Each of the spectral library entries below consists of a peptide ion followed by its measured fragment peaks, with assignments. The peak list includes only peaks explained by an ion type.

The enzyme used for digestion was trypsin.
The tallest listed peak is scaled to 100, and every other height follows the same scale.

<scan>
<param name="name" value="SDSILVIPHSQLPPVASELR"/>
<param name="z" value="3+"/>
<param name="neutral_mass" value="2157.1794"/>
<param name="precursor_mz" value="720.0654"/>
<mz_array>175.07 175.12 203.07 272.09 288.20 290.10 314.21 322.15 403.18 434.75 450.21 563.29 667.37 706.89 715.89 716.39 771.44 868.49 981.57 1109.64 1196.67 1430.77</mz_array>
<intensity_array>11.0 27.1 40.5 44.4 15.7 36.9 11.4 10.0 10.3 22.8 10.2 26.9 18.2 9.4 33.3 35.5 20.9 100.0 15.1 11.3 34.2 20.1</intensity_array>
<ion>"a2" "y1" "b2" "b3-H2O" "y2" "b3" "int SIL" "int PHS" "b4" "y8²⁺" "int PHSQ" "int PHSQL" "y12²⁺" "y13-H2O²⁺" "y13²⁺" "y13²⁺ iso1" "y7" "y8" "y9" "y10" "y11" "y13"</ion>
</scan>
P(correct): 0.99

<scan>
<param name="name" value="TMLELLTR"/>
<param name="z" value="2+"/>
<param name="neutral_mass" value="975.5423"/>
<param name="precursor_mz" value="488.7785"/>
<mz_array>158.09 175.12 187.14 197.13 199.18 205.10 215.14 217.14 227.17 233.09 243.13 245.13 259.14 276.17 346.18 356.22 372.22 389.25 485.31 502.33 613.36 631.38 744.46 875.50</mz_array>
<intensity_array>3.5 27.2 34.7 3.9 2.7 91.7 46.2 7.2 2.3 39.2 19.7 3.0 10.4 10.0 3.9 10.7 7.1 13.1 2.8 39.3 5.8 51.7 100.0 5.7</intensity_array>
<ion>"y1-NH3" "y1" "int LT-CO" "int LT-H2O" "int LL-CO" "a2" "int LT" "int ML-CO" "int LL" "b2" "int LE" "int ML" "y2-NH3" "y2" "b3" "int LEL" "y3-NH3" "y3" "y4-NH3" "y4" "y5-H2O" "y5" "y6" "y7"</ion>
</scan>
P(correct): 0.99

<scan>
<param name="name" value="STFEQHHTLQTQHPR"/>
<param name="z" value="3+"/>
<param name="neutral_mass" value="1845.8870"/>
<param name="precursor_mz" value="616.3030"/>
<mz_array>120.08 158.09 161.09 171.08 175.12 189.09 221.10 221.13 239.11 242.15 249.12 255.15 266.13 272.17 275.13 277.12 318.15 377.16 395.17 409.23 537.29 542.24 550.29 559.30 627.83 638.34 683.35 747.37 756.38 756.88 766.39 820.91 821.40 829.91 879.48 980.53 1100.56 1117.59</mz_array>
<intensity_array>100.0 7.9 57.3 11.0 70.2 35.5 8.0 22.1 7.3 25.5 19.8 7.5 10.2 54.9 14.3 13.9 14.1 7.1 8.7 25.5 22.1 9.0 18.7 26.1 14.0 40.8 13.9 19.0 8.1 12.3 44.2 11.8 17.5 34.1 26.2 53.6 7.8 40.9</intensity_array>
<ion>"Imm-F" "y1-NH3" "a2" "b2-H2O" "y1" "b2" "int HT-H2O" "int TF-CO" "int HT" "int LQ" "int TF" "y2-NH3" "int QH" "y2" "int HH" "int FE" "b3-H2O" "int EQH-H2O" "int EQH" "y3" "y4" "int FEQH" "y9-H2O²⁺" "y9²⁺" "y10²⁺" "y5" "y11-NH3²⁺" "y12-H2O²⁺" "y12²⁺" "y12²⁺ iso1" "y6" "y13-H2O²⁺" "y13-NH3²⁺" "y13²⁺" "y7" "y8" "y9-NH3" "y9"</ion>
</scan>
P(correct): 0.99

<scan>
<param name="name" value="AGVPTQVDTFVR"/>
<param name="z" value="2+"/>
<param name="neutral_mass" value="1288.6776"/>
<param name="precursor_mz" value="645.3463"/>
<mz_array>120.08 129.07 158.09 171.11 175.12 181.10 199.11 200.14 228.13 230.11 254.15 309.16 327.17 421.26 423.73 522.30 531.78 541.26 637.33 736.40 864.46 965.50 1044.55 1062.56</mz_array>
<intensity_array>67.3 13.0 14.7 68.3 96.4 19.1 38.8 10.7 23.3 16.2 25.2 29.6 23.8 11.6 12.1 61.3 40.4 10.4 49.8 65.2 84.8 72.9 10.0 100.0</intensity_array>
<ion>"Imm-F" "b2" "y1-NH3" "int PT-CO" "y1" "int PT-H2O" "int PT" "a3" "b3" "int TQ" "int GVP" "int PTQ-H2O" "int PTQ" "y3" "y7-H2O²⁺" "y4" "y9²⁺" "int PTQVD" "y5" "y6" "y7" "y8" "y9-H2O" "y9"</ion>
</scan>
P(correct): 0.99

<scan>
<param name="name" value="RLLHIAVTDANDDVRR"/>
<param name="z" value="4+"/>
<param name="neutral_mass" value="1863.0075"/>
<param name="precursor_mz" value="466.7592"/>
<mz_array>127.09 143.12 157.11 157.13 158.09 171.11 173.13 175.12 185.13 201.12 215.65 217.08 223.16 251.15 260.67 270.19 273.16 317.21 352.73 355.28 383.28 413.26 423.21 430.29 480.73 492.34 503.31 510.30 520.34 528.29 531.25 545.32 580.79 616.30 672.85 757.36 828.39 943.42 1044.47</mz_array>
<intensity_array>11.4 22.6 4.0 6.6 4.6 13.4 9.1 44.1 8.4 8.2 36.1 7.3 5.6 4.3 38.5 4.3 16.3 14.3 16.1 14.1 44.5 5.6 48.2 10.0 9.0 21.6 4.4 3.9 100.0 6.5 25.7 5.7 26.5 42.7 5.4 4.6 5.1 4.4 4.6</intensity_array>
<ion>"b2-NH3²⁺" "int AV-CO" "y1-H2O" "int IA-CO" "y1-NH3" "int AV" "int VT-CO" "y1" "int IA" "int VT" "y3²⁺" "int TD" "int LH-CO" "int LH" "b4²⁺" "b2" "y4²⁺" "b5²⁺" "b6²⁺" "a3" "b3" "y3-NH3" "y7²⁺" "y3" "y8²⁺" "a4" "b4-NH3" "b9²⁺" "b4" "y4-NH3" "y9²⁺" "y4" "y10²⁺" "y11²⁺" "y12²⁺" "y6-NH3" "y7-NH3" "y8-NH3" "y9-NH3"</ion>
</scan>
P(correct): 0.99

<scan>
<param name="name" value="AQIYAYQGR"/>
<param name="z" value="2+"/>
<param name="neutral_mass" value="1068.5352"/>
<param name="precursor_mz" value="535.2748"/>
<mz_array>136.08 157.11 158.09 172.11 175.12 183.08 200.10 207.11 232.14 235.11 249.16 277.15 292.13 313.19 343.17 348.19 360.20 363.16 398.17 506.23 523.26 577.27 594.30 740.33 757.36 853.43 870.45 981.48</mz_array>
<intensity_array>41.7 3.7 6.5 5.5 24.8 42.2 100.0 5.5 6.2 4.5 12.2 4.6 6.7 8.0 3.9 3.9 6.7 2.9 4.6 4.2 15.6 3.2 36.7 3.2 72.9 3.2 57.1 8.6</intensity_array>
<ion>"Imm-Y" "y1-H2O" "y1-NH3" "a2" "y1" "b2-NH3" "b2" "int YA-CO" "y2" "int YA" "int IY-CO" "int IY" "int YQ" "b3" "y3-NH3" "int IYA" "y3" "int AYQ" "int YAY" "y4-NH3" "y4" "y5-NH3" "y5" "y6-NH3" "y6" "y7-NH3" "y7" "y8-NH3"</ion>
</scan>
P(correct): 0.99